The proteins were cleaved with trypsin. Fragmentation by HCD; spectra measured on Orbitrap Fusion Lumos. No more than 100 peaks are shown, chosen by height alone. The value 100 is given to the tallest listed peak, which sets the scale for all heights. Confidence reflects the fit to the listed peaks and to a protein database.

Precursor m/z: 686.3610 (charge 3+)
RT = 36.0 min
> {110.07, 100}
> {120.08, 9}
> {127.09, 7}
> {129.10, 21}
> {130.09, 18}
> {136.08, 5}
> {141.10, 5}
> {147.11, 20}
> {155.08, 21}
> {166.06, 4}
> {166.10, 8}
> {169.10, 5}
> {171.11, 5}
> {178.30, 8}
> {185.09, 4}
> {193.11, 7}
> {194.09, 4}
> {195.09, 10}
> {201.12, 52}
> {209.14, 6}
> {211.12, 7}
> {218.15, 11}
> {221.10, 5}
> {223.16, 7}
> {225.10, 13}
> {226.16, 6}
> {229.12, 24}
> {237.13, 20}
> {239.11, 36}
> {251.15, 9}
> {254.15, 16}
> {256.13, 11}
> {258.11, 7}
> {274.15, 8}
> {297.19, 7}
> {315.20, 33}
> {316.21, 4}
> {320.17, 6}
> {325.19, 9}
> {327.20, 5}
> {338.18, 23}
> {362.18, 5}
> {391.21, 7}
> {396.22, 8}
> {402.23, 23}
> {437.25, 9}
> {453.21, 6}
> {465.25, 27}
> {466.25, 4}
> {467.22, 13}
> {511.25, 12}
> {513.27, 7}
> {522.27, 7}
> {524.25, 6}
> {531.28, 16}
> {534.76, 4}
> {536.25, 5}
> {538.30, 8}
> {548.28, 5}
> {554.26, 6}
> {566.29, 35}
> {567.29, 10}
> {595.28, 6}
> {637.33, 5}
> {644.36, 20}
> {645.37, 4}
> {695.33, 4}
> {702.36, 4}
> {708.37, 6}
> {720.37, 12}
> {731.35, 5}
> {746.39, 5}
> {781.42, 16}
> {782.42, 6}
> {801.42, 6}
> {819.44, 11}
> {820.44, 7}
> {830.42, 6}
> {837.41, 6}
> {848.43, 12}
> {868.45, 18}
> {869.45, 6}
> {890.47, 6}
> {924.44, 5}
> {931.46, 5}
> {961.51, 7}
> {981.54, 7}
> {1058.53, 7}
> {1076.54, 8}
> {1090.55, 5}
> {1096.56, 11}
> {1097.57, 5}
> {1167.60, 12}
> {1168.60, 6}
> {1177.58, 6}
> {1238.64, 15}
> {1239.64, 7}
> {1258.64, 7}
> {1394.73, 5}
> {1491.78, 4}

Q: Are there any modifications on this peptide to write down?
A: None.

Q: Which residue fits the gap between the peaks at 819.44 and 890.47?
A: The gap equals 71.03 and corresponds to alanine (A), which has a residue mass of 71.04.

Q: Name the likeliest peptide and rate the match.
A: DIVHTPGVAADLSHIESPAK
Conf.: high

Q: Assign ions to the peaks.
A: 147.11 y1, 218.15 y2, 315.20 y3, 402.23 y4, 531.28 y5, 644.36 y6, 781.42 y7, 391.21 y7^2, 868.45 y8, 981.54 y9, 1096.56 y10, 1167.60 y11, 1238.64 y12, 1394.73 y14, 1491.78 y15, 746.39 y15^2, 229.12 b2, 465.25 b4, 566.29 b5, 720.37 b7, 819.44 b8, 890.47 b9, 961.51 b10, 1076.54 b11, 129.10 y1-18, 130.09 y1-17, 297.19 y3-18, 193.11 y4-17^2, 513.27 y5-18, 548.28 b5-18, 702.36 b7-18, 801.42 b8-18, 1058.53 b11-18, 1258.64 b13-18, 201.12 a2, 437.25 a4, 538.30 a5, 127.09 int. PG-28, 141.10 int. PA-28, 155.08 int. PG, 169.10 int. PA, 171.11 int. VA, 185.09 int. SP, 209.14 int. VH-28, 211.12 int. HT-28, 221.10 int. HT-18, 223.16 int. HI-28, 225.10 int. SH, 237.13 int. VH, 239.11 int. HT, 251.15 int. HI, 254.15 int. PGV, 256.13 int. TPG, 258.11 int. AAD, 320.17 int. VHT-18, 325.19 int. PGVA, 338.18 int. VHT, 396.22 int. PGVAA, 453.21 int. DLSH, 467.22 int. SHIE, 511.25 int. PGVAAD, 110.07 Imm-H, 316.21 y3 M+1, 466.25 b4 M+1, 567.29 b5 M+1, 645.37 y6 M+1, 782.42 y7 M+1, 820.44 b8 M+1, 869.45 y8 M+1, 1097.57 y10 M+1, 1168.60 y11 M+1, 1239.64 y12 M+1

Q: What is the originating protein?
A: Malate dehydrogenase, mitochondrial (O3P69_005965, A0AAW0U470), residues 60 to 79; it is shared, with other genes numbering 2.

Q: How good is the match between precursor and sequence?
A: The m/z should be 686.3602 in theory, so the error is +1.1 ppm.

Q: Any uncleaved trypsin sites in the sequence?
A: There are none.

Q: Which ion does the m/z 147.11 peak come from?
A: Ion y1 is the peak at m/z 147.11: the last residue (K), charge 1+.